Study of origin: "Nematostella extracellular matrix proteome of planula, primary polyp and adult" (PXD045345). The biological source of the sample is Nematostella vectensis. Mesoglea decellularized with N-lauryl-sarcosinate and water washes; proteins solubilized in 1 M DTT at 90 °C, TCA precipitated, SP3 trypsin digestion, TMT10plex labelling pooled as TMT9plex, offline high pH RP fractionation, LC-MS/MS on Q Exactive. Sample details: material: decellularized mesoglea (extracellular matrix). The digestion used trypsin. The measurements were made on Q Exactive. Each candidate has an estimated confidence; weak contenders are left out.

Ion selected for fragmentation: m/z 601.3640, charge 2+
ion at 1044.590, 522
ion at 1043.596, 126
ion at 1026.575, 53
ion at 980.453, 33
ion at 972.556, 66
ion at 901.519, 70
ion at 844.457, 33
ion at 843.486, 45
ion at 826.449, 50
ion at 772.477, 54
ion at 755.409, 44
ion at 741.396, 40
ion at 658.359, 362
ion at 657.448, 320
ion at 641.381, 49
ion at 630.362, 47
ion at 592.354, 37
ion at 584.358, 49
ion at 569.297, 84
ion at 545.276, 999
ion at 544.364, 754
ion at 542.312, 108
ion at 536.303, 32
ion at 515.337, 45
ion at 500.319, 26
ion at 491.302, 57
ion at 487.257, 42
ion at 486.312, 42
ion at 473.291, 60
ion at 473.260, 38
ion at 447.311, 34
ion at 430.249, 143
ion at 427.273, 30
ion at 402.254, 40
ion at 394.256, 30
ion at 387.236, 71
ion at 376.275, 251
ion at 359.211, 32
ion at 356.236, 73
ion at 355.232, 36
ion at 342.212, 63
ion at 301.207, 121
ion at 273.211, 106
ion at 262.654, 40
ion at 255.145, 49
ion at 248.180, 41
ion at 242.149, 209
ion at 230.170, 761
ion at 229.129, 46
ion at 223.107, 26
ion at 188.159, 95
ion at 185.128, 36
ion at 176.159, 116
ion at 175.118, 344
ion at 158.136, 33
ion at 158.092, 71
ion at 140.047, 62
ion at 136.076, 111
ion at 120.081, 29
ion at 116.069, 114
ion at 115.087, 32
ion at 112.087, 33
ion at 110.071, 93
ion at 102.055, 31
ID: (+229.16)-AEDIPAK(+229.16), weak; (+229.16)-AEDLPAK(+229.16), very weak
The sequence fits with Ile and with Leu.
Peak identities, assuming the first:
102.055	Imm-E
230.170	tag ion
273.211	a1
301.207	b1
376.275	y1
402.254	a2
430.249	b2
447.311	y2
544.364	y3
545.276	b3
592.354	parent-H2O^2
630.362	a4
657.448	y4
658.359	b4
755.409	b5
772.477	y5
826.449	b6
901.519	y6